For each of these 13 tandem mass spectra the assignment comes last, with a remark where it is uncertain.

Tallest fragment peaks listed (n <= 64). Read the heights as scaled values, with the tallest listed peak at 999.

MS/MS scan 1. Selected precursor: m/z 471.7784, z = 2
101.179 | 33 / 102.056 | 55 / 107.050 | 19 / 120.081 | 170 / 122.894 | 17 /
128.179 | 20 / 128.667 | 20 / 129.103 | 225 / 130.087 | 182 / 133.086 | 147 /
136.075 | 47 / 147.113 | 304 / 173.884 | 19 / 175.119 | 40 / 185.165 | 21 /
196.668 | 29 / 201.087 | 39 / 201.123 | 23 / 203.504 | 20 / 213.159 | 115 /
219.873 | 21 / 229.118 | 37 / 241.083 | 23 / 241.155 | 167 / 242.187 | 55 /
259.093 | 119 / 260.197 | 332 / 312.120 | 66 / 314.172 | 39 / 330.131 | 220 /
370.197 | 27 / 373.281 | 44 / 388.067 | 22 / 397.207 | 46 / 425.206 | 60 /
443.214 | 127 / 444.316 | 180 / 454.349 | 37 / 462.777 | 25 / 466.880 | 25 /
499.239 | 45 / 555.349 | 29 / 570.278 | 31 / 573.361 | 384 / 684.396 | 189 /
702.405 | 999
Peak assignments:
147.113	y1 +K
260.197	y2 +L
373.281	y3 +L
444.316	y4 +A
573.361	y5 +E
702.405	y6 +E
241.155	b2 +(fo)-LV
370.197	b3 +E
499.239	b4 +E
570.278	b5 +A
129.103	y1-18
130.087	y1-17
242.187	y2-18
555.349	y5-18
684.396	y6-18
213.159	a2
462.777	parent-18^2
201.087	internal EA
201.123	internal VE-28
229.118	internal VE
241.083	internal EE-18
259.093	internal EE
312.120	internal EEA-18
314.172	internal EAL
330.131	internal EEA
443.214	internal EEAL
102.056	E immonium
Best match: (fo)-LVEEALLK (prob. 85%)
From protein: Variant surface glycoprotein MITAT 1.2 (P26332) | Taxon: Trypanosoma brucei | Precursor neutral mass: 941.542 Da

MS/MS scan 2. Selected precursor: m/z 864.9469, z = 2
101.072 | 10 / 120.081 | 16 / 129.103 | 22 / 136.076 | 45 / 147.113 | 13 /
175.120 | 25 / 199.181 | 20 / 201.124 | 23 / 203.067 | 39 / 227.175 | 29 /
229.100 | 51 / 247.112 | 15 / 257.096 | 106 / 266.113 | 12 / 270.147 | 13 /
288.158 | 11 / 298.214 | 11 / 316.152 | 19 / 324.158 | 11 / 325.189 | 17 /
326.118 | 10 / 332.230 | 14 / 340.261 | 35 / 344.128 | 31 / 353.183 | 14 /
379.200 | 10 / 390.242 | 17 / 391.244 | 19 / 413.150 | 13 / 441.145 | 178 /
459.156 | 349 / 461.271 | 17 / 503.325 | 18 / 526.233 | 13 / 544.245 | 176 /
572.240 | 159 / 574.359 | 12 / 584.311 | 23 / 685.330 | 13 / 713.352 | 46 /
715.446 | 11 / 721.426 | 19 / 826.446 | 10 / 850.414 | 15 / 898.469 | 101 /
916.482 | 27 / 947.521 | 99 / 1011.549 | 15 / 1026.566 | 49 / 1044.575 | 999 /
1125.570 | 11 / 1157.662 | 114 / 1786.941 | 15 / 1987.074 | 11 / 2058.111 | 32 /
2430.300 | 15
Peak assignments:
147.113	y1 +K
332.230	y3 +GK
461.271	y4 +E
574.359	y5 +L
721.426	y6 +F
947.521	y8 +PE
1044.575	y9 +P
1157.662	y10 +L
257.096	b2 +C(pyrocam)I
344.128	b3 +S
459.156	b4 +D
572.240	b5 +I
685.330	b6 +L
129.103	y1-18
1026.566	y9-18
326.118	b3-18
441.145	b4-18
229.100	a2
544.245	a5
199.181	internal IL-28
201.124	internal IS
203.067	internal SD
227.175	internal IL
316.152	internal ISD
324.158	internal PPE
584.311	internal PPEFL
713.352	internal PPEFLE
120.081	F immonium
Best match: C(pyrocam)ISDILPPEFLEGKK (prob. 75%)
Precursor neutral mass: 1727.879 Da

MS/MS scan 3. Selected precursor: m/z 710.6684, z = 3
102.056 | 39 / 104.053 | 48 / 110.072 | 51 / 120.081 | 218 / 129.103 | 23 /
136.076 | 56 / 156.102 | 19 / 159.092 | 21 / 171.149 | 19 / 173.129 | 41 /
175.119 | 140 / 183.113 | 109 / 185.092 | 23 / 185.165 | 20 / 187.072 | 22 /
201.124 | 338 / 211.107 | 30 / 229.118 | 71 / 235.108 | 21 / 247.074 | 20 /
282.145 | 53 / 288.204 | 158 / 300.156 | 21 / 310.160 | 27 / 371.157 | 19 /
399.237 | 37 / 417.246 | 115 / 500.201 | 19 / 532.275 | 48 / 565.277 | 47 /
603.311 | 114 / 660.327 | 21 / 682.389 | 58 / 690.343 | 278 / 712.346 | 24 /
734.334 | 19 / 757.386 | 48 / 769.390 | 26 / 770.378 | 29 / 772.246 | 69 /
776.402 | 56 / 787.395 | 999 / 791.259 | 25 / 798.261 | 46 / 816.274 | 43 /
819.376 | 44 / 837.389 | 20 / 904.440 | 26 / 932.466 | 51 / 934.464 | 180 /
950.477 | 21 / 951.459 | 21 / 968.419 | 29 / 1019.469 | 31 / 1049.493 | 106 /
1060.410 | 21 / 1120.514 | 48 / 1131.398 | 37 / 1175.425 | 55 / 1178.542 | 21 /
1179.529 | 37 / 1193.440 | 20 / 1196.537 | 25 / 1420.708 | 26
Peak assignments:
175.119	y1 +R
288.204	y2 +I
417.246	y3 +E
532.275	y4 +D
603.311	y5 +A
690.343	y6 +S
787.395	y7 +P
934.464	y8 +F
1049.493	y9 +D
229.118	b2 +EV
300.156	b3 +A
837.389	b8
950.477	b9 +I
1196.537	b11 +MD
399.237	y3-18
769.390	y7-18
211.107	b2-18
282.145	b3-18
819.376	b8-18
932.466	b9-18
102.056	a1
201.124	a2
185.092	internal PS
187.072	internal AD
247.074	internal MD
371.157	internal PSAD
500.201	internal PSADE
104.053	M immonium
110.072	H immonium
120.081	F immonium
Best match: EVAAGH(cam)TNIMDFPSADEIR (prob. 55%)
Precursor neutral mass: 2128.983 Da

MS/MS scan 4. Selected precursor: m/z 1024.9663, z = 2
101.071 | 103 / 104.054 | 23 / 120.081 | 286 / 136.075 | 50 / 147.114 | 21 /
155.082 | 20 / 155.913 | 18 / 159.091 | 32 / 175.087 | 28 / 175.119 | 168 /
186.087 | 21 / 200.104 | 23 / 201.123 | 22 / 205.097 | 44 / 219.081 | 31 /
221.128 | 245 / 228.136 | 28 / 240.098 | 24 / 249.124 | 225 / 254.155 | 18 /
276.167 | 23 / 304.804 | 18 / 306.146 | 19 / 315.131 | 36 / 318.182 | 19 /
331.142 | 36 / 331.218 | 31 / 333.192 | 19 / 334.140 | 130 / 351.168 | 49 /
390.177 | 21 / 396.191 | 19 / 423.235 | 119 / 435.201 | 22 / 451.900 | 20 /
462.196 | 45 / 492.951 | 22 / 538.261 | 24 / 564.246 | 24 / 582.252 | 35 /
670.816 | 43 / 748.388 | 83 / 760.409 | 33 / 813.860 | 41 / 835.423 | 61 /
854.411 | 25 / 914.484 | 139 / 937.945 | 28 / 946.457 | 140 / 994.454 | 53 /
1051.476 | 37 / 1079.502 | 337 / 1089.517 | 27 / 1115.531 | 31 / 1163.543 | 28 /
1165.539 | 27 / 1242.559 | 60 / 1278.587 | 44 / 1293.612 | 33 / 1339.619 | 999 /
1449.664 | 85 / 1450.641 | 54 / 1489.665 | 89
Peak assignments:
175.119	y1 +R
276.167	y2 +T
423.235	y3 +F
538.261	y4 +D
748.388	y6 +PI
835.423	y7 +S
1079.502	y9 +DT(fo)
1242.559	y10 +Y
1339.619	y11 +P
249.124	b2 +TF
396.191	b3 +F
582.252	b5 +GE
946.457	y8-18
1449.664	y12-18
1450.641	y12-17
435.201	b4-18
564.246	b5-18
221.128	a2
205.097	internal FG
315.131	internal GEQ
334.140	internal FGE
462.196	internal FGEQ
101.071	Q immonium
120.081	F immonium
136.075	Y immonium
Best match: TFFGEQPYDT(fo)SPIDFTR (prob. 80%); TFFGEQPYDTS(fo)PIDFTR (prob. 5%)
Too few site-determining ions to place the modification firmly.
From protein: Acetyl-CoA carboxylase, putative (Tb08.10K10.720, Q57YR7) | Taxon: Trypanosoma brucei | Precursor neutral mass: 2047.918 Da

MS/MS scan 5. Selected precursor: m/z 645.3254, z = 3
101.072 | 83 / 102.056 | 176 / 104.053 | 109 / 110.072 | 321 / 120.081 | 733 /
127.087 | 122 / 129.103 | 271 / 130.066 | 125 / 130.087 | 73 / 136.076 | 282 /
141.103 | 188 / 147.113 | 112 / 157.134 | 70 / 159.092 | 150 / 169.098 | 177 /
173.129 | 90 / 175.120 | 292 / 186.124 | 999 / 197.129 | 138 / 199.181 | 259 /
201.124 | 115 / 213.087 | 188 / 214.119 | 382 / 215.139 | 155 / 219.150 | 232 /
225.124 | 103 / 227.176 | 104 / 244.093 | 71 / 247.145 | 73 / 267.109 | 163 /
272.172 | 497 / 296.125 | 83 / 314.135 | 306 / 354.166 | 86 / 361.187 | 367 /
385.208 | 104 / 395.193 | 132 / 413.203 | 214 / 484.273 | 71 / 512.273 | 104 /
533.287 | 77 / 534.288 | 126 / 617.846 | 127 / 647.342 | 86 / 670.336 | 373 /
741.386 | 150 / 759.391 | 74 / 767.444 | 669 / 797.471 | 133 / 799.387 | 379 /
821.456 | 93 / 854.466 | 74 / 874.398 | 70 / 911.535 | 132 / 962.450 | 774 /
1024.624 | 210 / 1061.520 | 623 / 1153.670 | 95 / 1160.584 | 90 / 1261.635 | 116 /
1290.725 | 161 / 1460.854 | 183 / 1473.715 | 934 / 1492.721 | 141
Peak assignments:
175.120	y1 +R
272.172	y2 +P
533.287	y4 +NF
799.387	y6 +EH
962.450	y7 +Y
1061.520	y8 +V
1160.584	y9 +V
1261.635	y10 +T
1473.715	y12 +PD
214.119	b2 +NV
361.187	b3 +F
186.124	a2
173.129	internal TV-28
197.129	internal VP
201.124	internal TV
213.087	internal PD
219.150	internal VF-28
247.145	internal VF
267.109	internal EH
296.125	internal PDT-18
314.135	internal PDT
413.203	internal VPDT
512.273	internal PDTVV
102.056	E immonium
110.072	H immonium
120.081	F immonium
136.076	Y immonium
534.288	y4 M+1
Best match: NVFVPDTVVYEHNFPR selected as M+1 (prob. 99%)
Precursor neutral mass: 1932.954 Da (M+1 peak)

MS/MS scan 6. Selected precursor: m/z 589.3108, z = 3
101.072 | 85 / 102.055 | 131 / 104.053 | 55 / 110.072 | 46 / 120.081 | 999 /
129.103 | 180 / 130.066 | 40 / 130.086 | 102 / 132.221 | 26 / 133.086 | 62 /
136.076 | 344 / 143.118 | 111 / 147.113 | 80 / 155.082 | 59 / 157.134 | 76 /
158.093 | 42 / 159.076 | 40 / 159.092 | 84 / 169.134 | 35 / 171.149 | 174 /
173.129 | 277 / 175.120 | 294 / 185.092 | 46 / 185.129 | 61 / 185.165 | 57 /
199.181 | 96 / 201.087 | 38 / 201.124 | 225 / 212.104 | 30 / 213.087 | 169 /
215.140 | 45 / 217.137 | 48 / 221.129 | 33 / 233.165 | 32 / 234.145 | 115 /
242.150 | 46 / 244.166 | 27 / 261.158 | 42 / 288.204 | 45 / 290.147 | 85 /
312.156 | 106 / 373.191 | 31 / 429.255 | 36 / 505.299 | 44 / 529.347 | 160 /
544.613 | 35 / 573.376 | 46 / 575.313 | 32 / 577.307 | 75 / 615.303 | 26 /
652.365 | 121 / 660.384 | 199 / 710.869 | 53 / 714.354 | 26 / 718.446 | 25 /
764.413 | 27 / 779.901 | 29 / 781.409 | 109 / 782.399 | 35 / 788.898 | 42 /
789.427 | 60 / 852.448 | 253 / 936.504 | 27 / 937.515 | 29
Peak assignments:
147.113	y1 +K
234.145	y2 +S
505.299	y5 +GTI
652.365	y6 +F
781.409	y7 +E
852.448	y8 +A
201.124	b2 +TV
129.103	y1-18
130.086	y1-17
173.129	a2
102.055	E immonium
120.081	F immonium
159.092	W immonium
Best match: TVVNWEALAEFGTISK selected as M+1 (prob. 90%)
From protein: Lysine decarboxylase-like protein (Tb05.30H13.580, Q57VB7) | Taxon: Trypanosoma brucei | Precursor neutral mass: 1764.911 Da (M+1 peak)

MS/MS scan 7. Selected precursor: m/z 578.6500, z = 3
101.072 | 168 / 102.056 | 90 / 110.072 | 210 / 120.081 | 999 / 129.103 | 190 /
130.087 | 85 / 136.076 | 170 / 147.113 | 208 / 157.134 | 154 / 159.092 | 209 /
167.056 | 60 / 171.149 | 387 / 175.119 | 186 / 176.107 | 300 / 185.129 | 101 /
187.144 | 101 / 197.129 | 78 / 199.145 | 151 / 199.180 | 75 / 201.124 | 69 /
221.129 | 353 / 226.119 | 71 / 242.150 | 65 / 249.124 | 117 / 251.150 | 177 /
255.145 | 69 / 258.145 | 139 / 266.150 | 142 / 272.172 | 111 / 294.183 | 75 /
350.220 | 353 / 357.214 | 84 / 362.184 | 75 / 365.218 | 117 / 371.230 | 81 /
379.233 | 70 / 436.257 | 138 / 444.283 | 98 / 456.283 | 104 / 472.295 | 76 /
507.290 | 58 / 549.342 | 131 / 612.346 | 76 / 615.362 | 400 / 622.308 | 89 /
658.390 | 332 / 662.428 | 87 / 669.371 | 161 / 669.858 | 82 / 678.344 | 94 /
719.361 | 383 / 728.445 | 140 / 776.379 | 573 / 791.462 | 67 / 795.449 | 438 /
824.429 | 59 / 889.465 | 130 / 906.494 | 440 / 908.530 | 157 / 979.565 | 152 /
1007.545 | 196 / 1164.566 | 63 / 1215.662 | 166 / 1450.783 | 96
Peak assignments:
147.113	y1 +K
622.308	y5
719.361	y6 +P
776.379	y7 +G
889.465	y8 +L
199.145	b2 +VV
456.283	b5 +SGL
129.103	y1-18
130.087	y1-17
171.149	a2
Best match: VVSGLISSTLGPC(cam)AMLK selected as M+1 (prob. 99%)
From protein: T-complex protein 1 subunit gamma (Tb08.28L1.90, Q57YZ8) | Taxon: Trypanosoma brucei | Precursor neutral mass: 1732.928 Da (M+1 peak)

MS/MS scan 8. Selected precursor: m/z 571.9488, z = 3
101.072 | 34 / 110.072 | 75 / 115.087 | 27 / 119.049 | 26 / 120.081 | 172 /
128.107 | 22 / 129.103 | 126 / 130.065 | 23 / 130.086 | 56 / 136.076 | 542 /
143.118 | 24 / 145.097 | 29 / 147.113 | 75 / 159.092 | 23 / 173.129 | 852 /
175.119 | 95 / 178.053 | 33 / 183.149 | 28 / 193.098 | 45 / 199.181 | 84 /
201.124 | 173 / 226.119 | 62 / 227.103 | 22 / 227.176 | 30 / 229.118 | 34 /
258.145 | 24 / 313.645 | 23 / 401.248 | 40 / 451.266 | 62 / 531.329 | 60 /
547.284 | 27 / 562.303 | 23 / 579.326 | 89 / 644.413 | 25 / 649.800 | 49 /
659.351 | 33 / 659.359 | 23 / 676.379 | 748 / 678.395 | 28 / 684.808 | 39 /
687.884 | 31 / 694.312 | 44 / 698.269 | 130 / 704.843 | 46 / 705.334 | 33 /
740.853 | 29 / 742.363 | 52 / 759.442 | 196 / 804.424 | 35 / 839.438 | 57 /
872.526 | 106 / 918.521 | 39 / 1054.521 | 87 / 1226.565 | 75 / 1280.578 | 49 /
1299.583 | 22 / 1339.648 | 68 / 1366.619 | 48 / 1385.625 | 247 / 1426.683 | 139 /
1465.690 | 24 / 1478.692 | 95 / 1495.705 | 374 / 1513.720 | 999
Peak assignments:
147.113	y1 +K
547.284	y5
804.424	y8 +SGL
1226.565	y12
1339.648	y13 +L
1426.683	y14 +S
1513.720	y15 +S
201.124	b2 +SL
698.269	b7
129.103	y1-18
130.086	y1-17
704.843	y14-18^2
705.334	y14-17^2
1495.705	y15-18
173.129	a2
258.145	internal SLG
101.072	Q immonium
Best match: SLSSLGDVISGLAQNSK with a calcium ion in place of two protons (+37.947 Da) (unlocalised) (prob. 90%)
From protein: Kinesin-like protein (Tb10.61.1750, Q388B7) | Taxon: Trypanosoma brucei | Precursor neutral mass: 1712.825 Da

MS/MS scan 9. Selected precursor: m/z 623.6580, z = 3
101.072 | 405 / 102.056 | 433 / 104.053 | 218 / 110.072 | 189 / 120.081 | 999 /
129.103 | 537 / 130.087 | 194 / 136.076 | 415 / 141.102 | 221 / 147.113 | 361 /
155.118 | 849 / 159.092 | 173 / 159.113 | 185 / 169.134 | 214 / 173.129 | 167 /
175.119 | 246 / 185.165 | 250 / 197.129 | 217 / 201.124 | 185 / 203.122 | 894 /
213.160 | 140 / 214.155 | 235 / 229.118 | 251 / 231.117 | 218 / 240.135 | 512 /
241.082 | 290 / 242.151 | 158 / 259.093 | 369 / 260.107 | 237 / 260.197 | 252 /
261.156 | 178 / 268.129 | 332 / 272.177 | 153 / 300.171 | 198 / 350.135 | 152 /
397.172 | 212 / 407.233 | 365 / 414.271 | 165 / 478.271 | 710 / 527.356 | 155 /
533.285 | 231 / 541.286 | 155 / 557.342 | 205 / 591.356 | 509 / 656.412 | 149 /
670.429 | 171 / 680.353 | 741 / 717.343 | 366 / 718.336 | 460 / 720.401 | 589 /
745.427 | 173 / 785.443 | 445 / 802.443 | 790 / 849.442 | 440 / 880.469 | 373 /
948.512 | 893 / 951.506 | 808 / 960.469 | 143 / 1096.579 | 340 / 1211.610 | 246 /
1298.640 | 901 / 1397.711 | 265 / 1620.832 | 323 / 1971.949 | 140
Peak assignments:
147.113	y1 +K
261.156	y2 +N
745.427	y6
802.443	y7 +G
1096.579	y9 +FF
1211.610	y10 +D
1298.640	y11 +S
1397.711	y12 +V
231.117	b2 +VM
129.103	y1-18
130.087	y1-17
1620.832	y14-18
203.122	a2
350.135	internal SDF
101.072	Q immonium
102.056	E immonium
104.053	M immonium
120.081	F immonium
Best match: VMQLVSDFFGGK(cam)ELNK (prob. 65%); VMQLVSDFFGGKE(cam)LNK (prob. 5%)
Too few site-determining ions to place the modification firmly.
Precursor neutral mass: 1867.952 Da

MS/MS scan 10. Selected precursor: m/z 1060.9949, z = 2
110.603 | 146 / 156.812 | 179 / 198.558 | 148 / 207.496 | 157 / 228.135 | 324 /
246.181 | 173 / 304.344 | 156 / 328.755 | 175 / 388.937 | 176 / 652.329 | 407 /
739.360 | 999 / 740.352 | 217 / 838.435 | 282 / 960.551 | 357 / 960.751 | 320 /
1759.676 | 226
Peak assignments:
246.181	y2 +VK
652.329	y6
739.360	y7 +S
838.435	y8 +V
228.135	b2 +VQ
Best match: VQASM(ox)QSQC(cam)FVVSGAYDVK selected as M+1 (prob. 90%)
From protein: Nascent polypeptide-associated complex subunit beta (Tb11.01.1465, Q383V9) | Taxon: Trypanosoma brucei | Precursor neutral mass: 2119.975 Da (M+1 peak)

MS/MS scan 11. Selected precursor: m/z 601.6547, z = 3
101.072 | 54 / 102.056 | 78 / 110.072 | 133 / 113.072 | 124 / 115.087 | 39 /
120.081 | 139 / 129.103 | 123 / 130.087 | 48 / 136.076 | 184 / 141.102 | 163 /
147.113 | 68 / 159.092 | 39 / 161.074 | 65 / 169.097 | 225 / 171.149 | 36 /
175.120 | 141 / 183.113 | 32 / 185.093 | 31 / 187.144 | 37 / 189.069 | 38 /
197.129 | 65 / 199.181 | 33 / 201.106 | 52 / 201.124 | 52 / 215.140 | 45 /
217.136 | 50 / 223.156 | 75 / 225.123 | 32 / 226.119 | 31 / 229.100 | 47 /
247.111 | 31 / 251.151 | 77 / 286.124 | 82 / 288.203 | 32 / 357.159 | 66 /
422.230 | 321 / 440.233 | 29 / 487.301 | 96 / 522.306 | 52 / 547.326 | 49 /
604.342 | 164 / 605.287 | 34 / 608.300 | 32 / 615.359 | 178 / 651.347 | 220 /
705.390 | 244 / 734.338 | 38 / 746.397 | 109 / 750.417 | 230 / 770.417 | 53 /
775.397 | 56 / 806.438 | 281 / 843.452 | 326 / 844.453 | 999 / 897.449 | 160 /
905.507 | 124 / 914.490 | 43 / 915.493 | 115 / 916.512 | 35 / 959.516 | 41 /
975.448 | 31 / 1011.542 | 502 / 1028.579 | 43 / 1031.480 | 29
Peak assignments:
175.120	y1 +R
288.203	y2 +L
547.326	y5 +GTT
604.342	y6 +G
705.390	y7 +T
806.438	y8 +T
905.507	y9 +V
251.151	b2 +HI
522.306	b5 +TGL
651.347	b6 +E
750.417	b7 +V
897.449	b8 +M(ox)
223.156	a2
102.056	E immonium
110.072	H immonium
Best match: HITGLEVM(ox)VTTGGTTLR selected as M+1 (prob. 99%)
From protein: Probable eukaryotic initiation factor 4A (Tb10.70.3290, Q38BK1) | Taxon: Trypanosoma brucei | Precursor neutral mass: 1801.942 Da (M+1 peak)

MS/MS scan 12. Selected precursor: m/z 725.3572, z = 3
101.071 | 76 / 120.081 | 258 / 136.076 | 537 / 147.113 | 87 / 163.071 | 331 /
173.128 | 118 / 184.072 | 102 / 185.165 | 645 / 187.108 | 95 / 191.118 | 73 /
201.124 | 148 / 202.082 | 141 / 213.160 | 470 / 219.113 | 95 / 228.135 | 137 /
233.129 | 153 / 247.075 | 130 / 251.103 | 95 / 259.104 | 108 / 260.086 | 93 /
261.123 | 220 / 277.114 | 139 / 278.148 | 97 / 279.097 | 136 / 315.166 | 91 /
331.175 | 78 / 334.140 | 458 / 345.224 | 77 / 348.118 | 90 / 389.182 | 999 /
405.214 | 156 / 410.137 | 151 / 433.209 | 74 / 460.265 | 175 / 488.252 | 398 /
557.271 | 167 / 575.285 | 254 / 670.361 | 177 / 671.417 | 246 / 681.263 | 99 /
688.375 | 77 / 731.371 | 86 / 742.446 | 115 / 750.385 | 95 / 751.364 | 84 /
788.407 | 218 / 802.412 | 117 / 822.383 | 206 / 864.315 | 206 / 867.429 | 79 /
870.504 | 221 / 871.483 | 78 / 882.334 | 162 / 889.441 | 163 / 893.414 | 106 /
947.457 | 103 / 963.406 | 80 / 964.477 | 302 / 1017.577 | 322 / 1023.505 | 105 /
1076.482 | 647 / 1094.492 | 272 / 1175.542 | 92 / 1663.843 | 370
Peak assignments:
1023.505	y16^2
101.071	a2
136.076	Y immonium
Best match: GASC(cam)YQM(ox)HIDPQVVQRLR (prob. 25%); MDYVPEVSHVDQAIQDGIR selected as M+2 (prob. 10%)
The evidence is split between these peptides.
Precursor neutral mass: 2173.050 Da

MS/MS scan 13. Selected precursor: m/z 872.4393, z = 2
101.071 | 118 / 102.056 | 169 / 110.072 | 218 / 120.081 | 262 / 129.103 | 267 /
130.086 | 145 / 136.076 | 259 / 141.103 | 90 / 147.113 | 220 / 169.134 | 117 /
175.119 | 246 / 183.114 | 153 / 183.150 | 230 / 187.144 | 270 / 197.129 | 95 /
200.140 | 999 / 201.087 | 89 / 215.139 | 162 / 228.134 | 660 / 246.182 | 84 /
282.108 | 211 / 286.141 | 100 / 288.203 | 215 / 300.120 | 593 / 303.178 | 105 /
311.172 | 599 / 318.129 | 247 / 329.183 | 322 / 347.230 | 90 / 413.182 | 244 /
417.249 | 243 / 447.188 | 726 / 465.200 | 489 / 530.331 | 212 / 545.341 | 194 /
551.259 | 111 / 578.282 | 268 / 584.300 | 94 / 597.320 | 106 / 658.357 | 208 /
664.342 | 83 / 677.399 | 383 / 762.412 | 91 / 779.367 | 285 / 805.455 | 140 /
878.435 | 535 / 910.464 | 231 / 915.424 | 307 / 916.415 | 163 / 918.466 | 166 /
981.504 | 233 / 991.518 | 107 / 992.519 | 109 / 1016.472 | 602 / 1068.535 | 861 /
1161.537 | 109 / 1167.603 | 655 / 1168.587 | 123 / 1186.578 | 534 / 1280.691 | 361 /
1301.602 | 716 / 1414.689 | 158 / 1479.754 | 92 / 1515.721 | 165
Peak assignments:
147.113	y1 +K
246.182	y2 +V
347.230	y3 +T
597.320	y5 +SY
915.424	y8 +GC(cam)T
1016.472	y9 +T
1186.578	y11 +GL
1301.602	y12 +D
1414.689	y13 +I
228.134	b2 +NI
329.183	b3 +T
129.103	y1-18
130.086	y1-17
311.172	b3-18
200.140	a2
286.141	internal IDG
136.076	Y immonium
Best match: NITIDGLTGC(cam)TSYTVK selected as M+1 (prob. 99%)
From protein: Fibronectin type-III domain-containing protein (Tb09.160.0650, Q38FX4) | Taxon: Trypanosoma brucei | Precursor neutral mass: 1742.864 Da (M+1 peak)

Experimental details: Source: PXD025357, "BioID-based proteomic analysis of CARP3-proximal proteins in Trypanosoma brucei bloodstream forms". Taxon: Trypanosoma brucei. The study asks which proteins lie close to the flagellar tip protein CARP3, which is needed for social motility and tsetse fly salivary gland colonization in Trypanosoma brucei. Proteins were cut into peptides with trypsin. Instrument: Q Exactive. Multiply charged fragments may be listed at their singly charged m/z, since the data were charge-deconvoluted.